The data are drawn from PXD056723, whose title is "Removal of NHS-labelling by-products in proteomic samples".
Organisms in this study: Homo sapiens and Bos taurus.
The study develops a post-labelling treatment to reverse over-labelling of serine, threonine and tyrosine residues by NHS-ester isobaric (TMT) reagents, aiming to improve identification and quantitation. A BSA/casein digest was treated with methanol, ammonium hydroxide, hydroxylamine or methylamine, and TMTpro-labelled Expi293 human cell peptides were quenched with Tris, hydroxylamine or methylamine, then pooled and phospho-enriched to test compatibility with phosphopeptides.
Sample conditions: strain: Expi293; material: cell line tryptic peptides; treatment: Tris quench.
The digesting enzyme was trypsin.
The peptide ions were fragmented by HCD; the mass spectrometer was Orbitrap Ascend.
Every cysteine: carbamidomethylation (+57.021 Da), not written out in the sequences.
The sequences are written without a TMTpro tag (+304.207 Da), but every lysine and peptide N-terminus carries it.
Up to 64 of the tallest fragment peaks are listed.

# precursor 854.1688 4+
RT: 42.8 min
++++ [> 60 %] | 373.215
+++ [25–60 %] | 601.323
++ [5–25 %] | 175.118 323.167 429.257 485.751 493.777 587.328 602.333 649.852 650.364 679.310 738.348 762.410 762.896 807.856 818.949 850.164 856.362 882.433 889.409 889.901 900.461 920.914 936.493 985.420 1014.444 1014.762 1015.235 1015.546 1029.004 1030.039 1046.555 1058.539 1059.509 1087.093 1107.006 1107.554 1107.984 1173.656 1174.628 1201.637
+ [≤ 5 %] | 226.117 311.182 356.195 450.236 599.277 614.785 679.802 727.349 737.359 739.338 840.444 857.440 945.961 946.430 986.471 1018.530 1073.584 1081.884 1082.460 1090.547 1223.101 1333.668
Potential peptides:
* IRGPEESQPPQLYAADEEEAPGTRDPTR: highly likely
Molecular formula: C139[13C]7H230N40[15N]2O52 | Mass error: -10.5 ppm | Intensity explained: 52% | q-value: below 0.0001 | Protein's organism: Homo sapiens | Neutral mass: 3412.646 Da | Stretches of unproven order: I1-E5, P10-Q11, A14-D16, P21-D25, P26-T27
Annotation:
175.118	y_1
226.117	int QP
311.182	int RGP
323.167	int QPP
356.195	y_3-NH3
373.215	y_3
429.257	b_5^2
450.236	y_8^2
485.751	y_9^2
493.777	b_6^2
601.323	b_8^2
614.785	y_11^2
649.852	b_9^2
679.310	y_12^2
738.348	y_20^3
762.410	b_11^2
807.856	y_15^2
818.949	b_12^2
882.433	y_8-NH3
889.409	y_16^2
900.461	b_13^2
1073.584	b_7
1107.006	y_20^2
1201.637	b_8